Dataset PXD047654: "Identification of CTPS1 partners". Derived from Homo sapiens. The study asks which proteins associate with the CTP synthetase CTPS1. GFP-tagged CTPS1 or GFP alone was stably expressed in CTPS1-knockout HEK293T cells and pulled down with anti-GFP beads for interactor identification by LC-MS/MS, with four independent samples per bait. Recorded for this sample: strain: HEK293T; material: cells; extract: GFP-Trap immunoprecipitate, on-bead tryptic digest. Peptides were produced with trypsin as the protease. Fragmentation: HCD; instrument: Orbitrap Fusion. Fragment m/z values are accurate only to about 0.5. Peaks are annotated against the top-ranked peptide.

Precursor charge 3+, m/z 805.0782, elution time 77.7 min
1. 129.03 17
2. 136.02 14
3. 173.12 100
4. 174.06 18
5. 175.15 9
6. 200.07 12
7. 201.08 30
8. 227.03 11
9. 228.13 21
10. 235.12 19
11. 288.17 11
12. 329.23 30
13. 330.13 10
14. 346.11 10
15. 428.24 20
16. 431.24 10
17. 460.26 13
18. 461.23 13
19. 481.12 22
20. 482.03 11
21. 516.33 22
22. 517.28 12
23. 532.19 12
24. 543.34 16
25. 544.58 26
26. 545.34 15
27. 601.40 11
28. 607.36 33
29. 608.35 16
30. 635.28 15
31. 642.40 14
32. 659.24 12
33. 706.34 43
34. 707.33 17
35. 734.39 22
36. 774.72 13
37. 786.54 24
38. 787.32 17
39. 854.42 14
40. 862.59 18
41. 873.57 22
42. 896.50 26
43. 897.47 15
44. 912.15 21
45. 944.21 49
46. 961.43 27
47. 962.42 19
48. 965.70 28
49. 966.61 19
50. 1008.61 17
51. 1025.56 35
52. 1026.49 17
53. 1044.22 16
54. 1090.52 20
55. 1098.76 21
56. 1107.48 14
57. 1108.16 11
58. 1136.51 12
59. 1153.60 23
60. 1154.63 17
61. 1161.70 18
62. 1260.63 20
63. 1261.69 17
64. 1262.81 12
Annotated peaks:
346.11: y3 +QAK
460.26: y4 +N
607.36: y5 +M(ox)
706.34: y6 +V
896.50: y7 +W(kyn)
1025.56: y8 +E
1153.60: y9 +Q
944.21: y16++
1107.48: y19++ +QVV
201.08: b2 +TV
329.23: b3 +Q
428.24: b4 +V
1090.52: b10
1161.70: b11 +A
1260.63: b12 +V
854.42: b15++ +QEW(kyn)
1098.76: b19++
129.03: y1-H2O
200.07: y2-H2O
1136.51: y9-NH3
173.12: a2
608.35: y5 iso1
707.33: y6 iso1
897.47: y7 iso1
1026.49: y8 iso1
1154.63: y9 iso1
1261.69: b12 iso1
Top candidate: TVQVVPHITDAVQEW(kyn)VM(ox)NQAK [fairly confident]
Chemical formula: C105H169N29O34S
Error: +0.8 ppm
Intensity explained: 52%
Cleavages seen: 14 of 20
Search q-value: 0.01
From protein: CTP synthase 2 (CTPS2, Q9NRF8)
Residues: 110-130
Organism: Homo sapiens
Observed mass: 2412.213 Da
Order not shown by the fragments: T1-V2, P6-D10, A20-K21